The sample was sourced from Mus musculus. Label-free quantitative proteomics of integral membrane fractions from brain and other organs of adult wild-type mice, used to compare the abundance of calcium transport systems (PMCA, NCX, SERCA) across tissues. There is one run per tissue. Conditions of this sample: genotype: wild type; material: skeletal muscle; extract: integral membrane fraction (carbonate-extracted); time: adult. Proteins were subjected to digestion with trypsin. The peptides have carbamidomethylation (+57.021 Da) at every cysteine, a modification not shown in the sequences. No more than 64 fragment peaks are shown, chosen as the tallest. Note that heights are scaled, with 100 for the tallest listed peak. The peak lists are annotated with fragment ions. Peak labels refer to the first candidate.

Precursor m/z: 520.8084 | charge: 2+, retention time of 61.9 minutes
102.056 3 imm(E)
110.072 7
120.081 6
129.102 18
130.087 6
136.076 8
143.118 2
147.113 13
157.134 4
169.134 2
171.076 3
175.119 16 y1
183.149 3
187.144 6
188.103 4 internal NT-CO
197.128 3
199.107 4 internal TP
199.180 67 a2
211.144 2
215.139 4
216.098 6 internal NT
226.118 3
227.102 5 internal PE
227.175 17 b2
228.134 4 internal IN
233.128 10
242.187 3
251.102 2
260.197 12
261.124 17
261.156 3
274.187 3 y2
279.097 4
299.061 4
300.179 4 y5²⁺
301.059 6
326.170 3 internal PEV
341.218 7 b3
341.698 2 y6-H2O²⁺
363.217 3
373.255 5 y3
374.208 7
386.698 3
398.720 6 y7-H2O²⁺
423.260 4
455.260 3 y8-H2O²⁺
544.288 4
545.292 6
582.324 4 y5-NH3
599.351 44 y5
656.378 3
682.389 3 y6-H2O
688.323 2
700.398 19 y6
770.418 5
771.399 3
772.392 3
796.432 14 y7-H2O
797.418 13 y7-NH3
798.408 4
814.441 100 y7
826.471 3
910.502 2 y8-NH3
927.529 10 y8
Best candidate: IINTPEVVR [0.99]
Elemental formula: C46H81N13O14
Precursor error: -0.3 ppm
Bonds covered: 7 of 8
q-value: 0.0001
Taxon: Mus musculus
Measured neutral mass: 1039.602 Da